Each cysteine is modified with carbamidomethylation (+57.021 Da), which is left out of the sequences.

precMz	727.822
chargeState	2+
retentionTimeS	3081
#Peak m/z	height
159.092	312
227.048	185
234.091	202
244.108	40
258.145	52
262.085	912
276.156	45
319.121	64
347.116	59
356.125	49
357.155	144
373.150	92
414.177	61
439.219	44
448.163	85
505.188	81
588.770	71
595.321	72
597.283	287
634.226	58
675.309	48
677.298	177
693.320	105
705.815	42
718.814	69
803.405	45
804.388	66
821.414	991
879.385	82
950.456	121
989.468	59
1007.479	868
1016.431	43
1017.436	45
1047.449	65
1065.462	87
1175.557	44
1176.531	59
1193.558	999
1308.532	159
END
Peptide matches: {"TCWGEPERYEK": "high, 99%"}
PTMs: only the fixed ones
Calculated mass: 1453.6296 Da
Matched intensity: 88%
Backbone bonds with an ion: 9 of 10
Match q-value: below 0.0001
Protein match: Acetate--CoA ligase (acs, A0A7C5L6U2)
Observed mass: 1453.629 Da
Fragment annotation:
mz,ion
159.092,immonium W
234.091,a2
244.108,int. WG
258.145,y2-H2O
262.085,b2
276.156,y2
319.121,int. CW-CO
347.116,int. CW
373.150,int. WGE
439.219,y3
448.163,b3
505.188,b4
588.770,y9-NH3(2+)
595.321,y4
597.283,y9(2+)
634.226,b5
675.309,int. PERYE
677.298,y10(2+)
718.814,p-H2O(2+)
803.405,y6-H2O
804.388,y6-NH3
821.414,y6
950.456,y7
989.468,y8-H2O
1007.479,y8
1016.431,b8
1017.436,b8 iso1
1175.557,y9-H2O
1176.531,y9-NH3
1193.558,y9
1308.532,b10

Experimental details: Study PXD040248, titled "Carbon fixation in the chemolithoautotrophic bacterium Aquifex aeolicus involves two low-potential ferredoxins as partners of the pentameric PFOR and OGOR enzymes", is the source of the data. Taxonomy: Aquifex aeolicus. Experimental condition: strain: VF5; material: cells; medium: SME mineral medium with H2/CO2 and thiosulfate; time: late exponential phase; extract: soluble fraction. Protein cleavage by trypsin. Mass spectrometer Q Exactive, fragmentation HCD.